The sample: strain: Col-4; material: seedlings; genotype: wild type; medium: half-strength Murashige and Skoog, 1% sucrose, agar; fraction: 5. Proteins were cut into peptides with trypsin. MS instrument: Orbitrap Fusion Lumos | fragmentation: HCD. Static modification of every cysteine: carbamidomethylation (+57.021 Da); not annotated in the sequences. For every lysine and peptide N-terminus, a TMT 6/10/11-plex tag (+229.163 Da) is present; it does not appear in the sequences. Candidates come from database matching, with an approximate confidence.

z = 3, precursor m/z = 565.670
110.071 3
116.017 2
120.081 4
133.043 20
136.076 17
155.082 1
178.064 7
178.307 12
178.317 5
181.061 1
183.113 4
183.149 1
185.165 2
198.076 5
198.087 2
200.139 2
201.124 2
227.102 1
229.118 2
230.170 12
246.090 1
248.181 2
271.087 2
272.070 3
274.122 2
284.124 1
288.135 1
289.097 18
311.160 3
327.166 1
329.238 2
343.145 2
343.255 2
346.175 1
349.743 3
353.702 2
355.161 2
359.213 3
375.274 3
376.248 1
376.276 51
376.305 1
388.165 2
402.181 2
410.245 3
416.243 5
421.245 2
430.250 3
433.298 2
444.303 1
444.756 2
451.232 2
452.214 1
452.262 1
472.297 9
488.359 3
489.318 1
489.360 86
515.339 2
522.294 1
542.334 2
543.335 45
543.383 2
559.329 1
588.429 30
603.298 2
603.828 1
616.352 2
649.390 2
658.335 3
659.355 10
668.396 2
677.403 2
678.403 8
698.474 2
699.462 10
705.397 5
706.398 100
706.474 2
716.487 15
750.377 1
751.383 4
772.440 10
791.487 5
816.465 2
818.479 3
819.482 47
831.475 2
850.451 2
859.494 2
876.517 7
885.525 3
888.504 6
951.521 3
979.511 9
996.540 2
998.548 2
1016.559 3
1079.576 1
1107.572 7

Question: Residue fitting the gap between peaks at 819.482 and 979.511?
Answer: The residue mass of cysteine (C) with carbamidomethylation is 160.031, which matches the gap of 160.029.

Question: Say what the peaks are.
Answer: y1 = 376.276, y2 = 489.360, y3 = 588.429, y4 = 716.487, y5 = 876.517, b1 = 359.213, b2 = 472.297, b3 = 543.335, b4 = 706.398, b5 = 819.482, b6 = 979.511, b7 = 1107.572, y4-H2O = 698.474, y4-NH3 = 699.462, y5-NH3 = 859.494, y5-NH3^2 = 430.250, a2 = 444.303, a3 = 515.339, a4 = 678.403, a5 = 791.487, a6 = 951.521, a7 = 1079.576, IC internal = 274.122, CQ internal = 289.097, CQV internal = 388.165, ICQ internal = 402.181, imm C(cam) = 133.043, imm Y = 136.076, cleaved tag = 230.170

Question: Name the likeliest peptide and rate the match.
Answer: ELAYICQVIK (confidence 0.99)

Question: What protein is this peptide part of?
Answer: Phytochrome B (PHYB, P14713), residues 931 to 940 (shared; other genes: 4).